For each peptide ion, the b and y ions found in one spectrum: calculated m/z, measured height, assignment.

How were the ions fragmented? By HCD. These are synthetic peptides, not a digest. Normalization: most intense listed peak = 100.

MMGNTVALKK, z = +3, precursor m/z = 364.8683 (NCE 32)
147.113,31 [y1] / 194.650,1 [y3++] / 230.168,4 [y4++] / 263.088,19 [b2] / 275.208,70 [y2] /
279.702,1 [y5++] / 320.110,9 [b3] / 330.226,2 [y6++] / 387.248,1 [y7++] / 388.292,26 [y3] /
415.758,4 [y8++] / 434.153,8 [b4] / 459.329,100 [y4] / 481.279,3 [y9++] / 535.200,11 [b5] /
558.397,20 [y5] / 659.445,14 [y6] / 773.488,4 [y7] / 830.509,18 [y8]

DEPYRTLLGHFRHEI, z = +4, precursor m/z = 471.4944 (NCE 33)
132.102,12 [y1] / 245.077,14 [b2] / 261.145,2 [y2] / 351.190,2 [y5++] / 398.203,2 [y3] /
419.720,11 [y6++] / 448.230,9 [y7++] / 460.262,8 [y11+++] / 504.772,8 [y8++] / 514.616,14 [y12+++] /
546.967,100 [y13+++] / 554.305,5 [y4] / 561.314,1 [y9++] / 611.838,2 [y10++] / 689.889,9 [y11++] /
701.373,16 [y5] / 771.420,5 [y12++] / 838.432,3 [y6] / 895.453,5 [y7] / 1008.537,1 [y8]

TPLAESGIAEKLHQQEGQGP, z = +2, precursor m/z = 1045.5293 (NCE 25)
173.092,3 [y2] / 199.108,9 [b2] / 301.151,8 [y3] / 312.192,12 [b3] / 383.229,16 [b4] /
487.215,6 [y5] / 512.271,25 [b5] / 599.304,12 [b6] / 615.273,17 [y6] / 656.325,10 [b7] /
743.332,20 [y7] / 769.409,31 [b8] / 789.897,5 [y15++] / 802.426,9 [b15++] / 840.446,14 [b9] /
866.947,47 [b16++] / 880.391,26 [y8] / 889.937,19 [y17++] / 895.458,20 [b17++] / 946.479,14 [y18++] /
959.487,99 [b18++] / 969.489,18 [b10] / 987.998,100 [b19++] / 993.475,11 [y9] / 995.005,10 [y19++] /
1121.570,13 [y10] / 1210.668,15 [b12] / 1250.612,12 [y11] / 1321.650,36 [y12] / 1347.727,27 [b13] /
1434.734,6 [y13] / 1475.785,18 [b14] / 1491.755,13 [y14] / 1578.787,19 [y15] / 1603.844,9 [b15] /
1707.830,7 [y16] / 1732.886,6 [b16]

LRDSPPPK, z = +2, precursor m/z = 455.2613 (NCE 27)
147.113,8 [y1] / 244.166,7 [y2] / 285.156,100 [b5++] / 333.682,79 [b6++] / 341.218,22 [y3] /
385.219,21 [b3] / 472.251,38 [b4] / 525.303,22 [y5] / 569.304,7 [b5] / 666.357,10 [b6]

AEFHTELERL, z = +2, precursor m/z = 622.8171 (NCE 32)
132.102,4 [y1] / 201.087,19 [b2] / 288.203,7 [y2] / 417.246,6 [y3] / 449.243,52 [y7++] /
485.214,8 [b4] / 522.777,30 [y8++] / 530.330,14 [y4] / 557.270,9 [b9++] / 586.262,3 [b5] /
587.299,7 [y9++] / 659.372,30 [y5] / 715.305,4 [b6] / 760.420,100 [y6] / 897.479,33 [y7] /
1044.547,18 [y8]

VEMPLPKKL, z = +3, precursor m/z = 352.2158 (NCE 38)
132.102,10 [y1] / 229.118,34 [b2] / 260.197,100 [y2] / 348.244,3 [y6++] / 360.159,2 [b3] /
388.292,22 [y3] / 485.345,79 [y4] / 598.429,9 [y5] / 695.481,5 [y6]

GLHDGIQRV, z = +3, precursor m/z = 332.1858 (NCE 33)
118.086,3 [y1] / 171.113,1 [b2] / 212.103,1 [b4++] / 240.614,1 [b5++] / 274.187,18 [y2] /
308.172,13 [b3] / 402.246,100 [y3] / 412.722,3 [y7++] / 423.199,13 [b4] / 480.220,22 [b5] /
515.330,2 [y4] / 572.352,5 [y5] / 687.378,6 [y6]

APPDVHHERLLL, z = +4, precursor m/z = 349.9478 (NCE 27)
132.102,49 [y1] / 169.097,35 [b2] / 245.186,5 [y2] / 339.538,5 [y8+++] / 390.740,58 [y6++] /
410.231,51 [y10+++] / 422.563,4 [b11+++] / 442.582,45 [y11+++] / 459.269,39 [y7++] / 508.804,33 [y8++] /
514.371,10 [y4] / 566.317,40 [y9++] / 614.844,100 [y10++] / 643.414,33 [y5] / 780.473,51 [y6] /
917.532,12 [y7]

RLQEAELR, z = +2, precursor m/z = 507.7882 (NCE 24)
175.119,13 [y1] / 288.203,100 [y2] / 364.190,1 [b6++] / 398.251,1 [b3] / 488.283,10 [y4] /
527.294,14 [b4] / 598.331,3 [b5] / 727.373,97 [b6] / 745.384,2 [y6] / 840.457,14 [b7] /
858.468,8 [y7]

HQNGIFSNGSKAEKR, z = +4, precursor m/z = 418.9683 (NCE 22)
175.119,2 [y1] / 219.098,8 [b4++] / 266.125,3 [b2] / 275.640,2 [b5++] / 303.214,2 [y2] /
326.177,2 [y9+++] / 375.200,20 [y10+++] / 380.168,3 [b3] / 388.225,4 [y7++] / 412.895,6 [y11+++] /
437.189,42 [b4] / 445.246,12 [y8++] / 457.553,2 [b13+++] / 488.762,34 [y9++] / 503.294,2 [y4] /
550.273,20 [b5] / 562.296,100 [y10++] / 618.838,2 [y11++] / 697.342,2 [b6]

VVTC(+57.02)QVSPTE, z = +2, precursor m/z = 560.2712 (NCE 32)
148.060,54 [y1] / 199.144,37 [b2] / 249.108,48 [y2] / 300.192,9 [b3] / 346.161,100 [y3] /
433.193,55 [y4] / 460.222,4 [b4] / 532.261,1 [y5] / 588.281,34 [b5] / 660.320,1 [y6] /
687.349,18 [b6] / 774.381,13 [b7] / 871.434,1 [b8] / 921.398,1 [y8] / 972.482,1 [b9]